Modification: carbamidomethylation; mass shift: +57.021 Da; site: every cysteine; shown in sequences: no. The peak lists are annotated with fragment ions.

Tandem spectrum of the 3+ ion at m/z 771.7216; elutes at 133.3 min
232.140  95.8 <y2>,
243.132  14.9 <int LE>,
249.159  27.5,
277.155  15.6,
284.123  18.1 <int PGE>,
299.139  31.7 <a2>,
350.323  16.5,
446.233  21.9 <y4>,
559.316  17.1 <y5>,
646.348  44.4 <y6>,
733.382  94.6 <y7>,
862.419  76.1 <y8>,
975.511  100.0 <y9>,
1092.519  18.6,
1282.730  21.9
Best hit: YYQPGESVPAFVLESSLVDGR
How sure: 0.90
Modifications: none | Formula: C105H157N25O34 | Monoisotopic mass: 2312.1325 Da | Matched intensity: 84% | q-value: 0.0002 | Precursor neutral mass: 2312.143 Da | Order not fixed by the main ion series: Y1-V12, V18-D19, G20-R21

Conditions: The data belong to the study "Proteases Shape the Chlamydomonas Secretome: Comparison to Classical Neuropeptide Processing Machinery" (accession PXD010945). The origin of the sample is Chlamydomonas reinhardtii. Sample details: material: soluble secretome of mating gametes; extract: SDS-PAGE gel slice, tryptic digest. The digestion used trypsin. Spectra were acquired on Orbitrap Fusion.